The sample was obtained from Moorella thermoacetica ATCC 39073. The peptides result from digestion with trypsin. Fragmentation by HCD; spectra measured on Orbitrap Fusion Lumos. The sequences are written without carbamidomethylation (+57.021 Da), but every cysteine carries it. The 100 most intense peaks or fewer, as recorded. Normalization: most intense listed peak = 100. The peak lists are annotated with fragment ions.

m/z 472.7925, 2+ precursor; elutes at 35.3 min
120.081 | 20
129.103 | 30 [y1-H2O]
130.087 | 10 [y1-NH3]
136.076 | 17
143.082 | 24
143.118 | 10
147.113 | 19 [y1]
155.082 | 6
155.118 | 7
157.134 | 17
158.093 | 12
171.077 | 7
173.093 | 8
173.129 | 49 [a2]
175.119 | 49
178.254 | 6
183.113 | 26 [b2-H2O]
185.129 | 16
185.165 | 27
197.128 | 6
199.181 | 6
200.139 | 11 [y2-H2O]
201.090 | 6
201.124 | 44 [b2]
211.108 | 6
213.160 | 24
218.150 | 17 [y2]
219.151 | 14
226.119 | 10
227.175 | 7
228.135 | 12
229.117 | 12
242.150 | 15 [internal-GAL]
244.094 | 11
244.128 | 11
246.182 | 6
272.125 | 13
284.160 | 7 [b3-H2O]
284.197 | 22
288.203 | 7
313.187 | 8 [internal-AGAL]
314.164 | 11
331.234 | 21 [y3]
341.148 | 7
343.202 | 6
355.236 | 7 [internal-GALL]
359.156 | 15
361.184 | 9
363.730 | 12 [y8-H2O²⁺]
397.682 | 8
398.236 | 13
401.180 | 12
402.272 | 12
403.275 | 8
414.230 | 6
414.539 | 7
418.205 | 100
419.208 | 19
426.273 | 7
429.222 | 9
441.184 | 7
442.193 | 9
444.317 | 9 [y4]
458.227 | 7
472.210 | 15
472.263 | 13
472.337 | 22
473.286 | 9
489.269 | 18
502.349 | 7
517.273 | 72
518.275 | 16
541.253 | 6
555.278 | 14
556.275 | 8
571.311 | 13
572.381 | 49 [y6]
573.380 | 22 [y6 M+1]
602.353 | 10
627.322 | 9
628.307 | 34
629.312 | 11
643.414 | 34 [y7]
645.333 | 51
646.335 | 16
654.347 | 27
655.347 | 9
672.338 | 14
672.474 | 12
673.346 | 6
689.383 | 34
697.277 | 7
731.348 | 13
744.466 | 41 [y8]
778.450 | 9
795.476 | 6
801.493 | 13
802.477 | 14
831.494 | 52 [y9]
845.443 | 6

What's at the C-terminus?
K = lysine.

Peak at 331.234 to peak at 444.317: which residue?
Gap of 113.083 observed, consistent with residue mass 113.084 for leucine or isoleucine (L/I).

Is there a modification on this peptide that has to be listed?
Negative.

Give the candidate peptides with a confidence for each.
ISTAGALLAK [99%]

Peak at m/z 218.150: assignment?
The ion y2 gives the peak at m/z 218.150; it corresponds to the last 2 residues (AK), charge 1+.

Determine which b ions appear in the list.
b2.

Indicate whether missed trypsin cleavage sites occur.
Missed cleavages: none.